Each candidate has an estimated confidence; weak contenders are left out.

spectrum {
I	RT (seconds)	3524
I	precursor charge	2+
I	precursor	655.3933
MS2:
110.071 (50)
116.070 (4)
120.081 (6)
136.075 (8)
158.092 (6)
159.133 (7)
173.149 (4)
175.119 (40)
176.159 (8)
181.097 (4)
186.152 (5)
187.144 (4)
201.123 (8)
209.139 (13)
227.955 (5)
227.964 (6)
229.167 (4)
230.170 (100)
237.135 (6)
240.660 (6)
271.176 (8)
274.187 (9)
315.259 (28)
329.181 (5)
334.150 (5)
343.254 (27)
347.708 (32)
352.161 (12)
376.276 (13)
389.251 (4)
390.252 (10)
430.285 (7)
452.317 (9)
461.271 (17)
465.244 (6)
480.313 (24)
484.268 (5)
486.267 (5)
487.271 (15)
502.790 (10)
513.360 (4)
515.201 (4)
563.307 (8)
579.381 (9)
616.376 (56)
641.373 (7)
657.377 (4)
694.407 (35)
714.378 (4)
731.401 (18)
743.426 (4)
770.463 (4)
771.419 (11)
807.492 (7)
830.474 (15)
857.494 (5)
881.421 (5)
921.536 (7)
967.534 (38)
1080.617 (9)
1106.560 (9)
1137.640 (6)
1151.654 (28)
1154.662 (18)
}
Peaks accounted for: y1 +R (175.119); y3 +TL (389.251); y5 +IN (616.376); y6 +D (731.401); y7 +V (830.474); y8 +H (967.534); y8(2+) (484.268); b1 +[TMT6plex]-I (343.254); b2 +H (480.313); b3 +V (579.381); b4 +D (694.407); b4(2+) (347.708); b5 +I (807.492); b6 +N (921.536); b6(2+) (461.271); y1-17 (158.092); y2-17 (271.176); y4-17 (486.267); y6-17 (714.378); b7-18(2+) (502.790); a1 (315.259); a2 (452.317); int. HV-28 (209.139); int. HV (237.135); int. INT (329.181); int. HVD (352.161); int. HVDI (465.244); imm H (110.071); intact tag (230.170)
Proposed sequence: [TMT6plex]-IHVDINTLR (99%)
Mods: a TMT 6/10/11-plex tag on the N-terminus
Formula: C55[13C]4H101N16[15N]O16
Precursor error: +0.3 ppm
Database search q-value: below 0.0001
Residues the ladder does not order: T7-L8

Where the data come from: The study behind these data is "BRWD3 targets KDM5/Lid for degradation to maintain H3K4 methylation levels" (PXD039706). Sample: Drosophila melanogaster. Experimental condition: material: embryos; time: 18-24 h after egg laying; extract: anti-HA immunoprecipitation; mixed conditions: BRWD3-HA IP and Oregon-R control IP, 3 replicates each. The sample was digested using trypsin. Acquisition details: instrument Orbitrap Fusion, fragmentation HCD.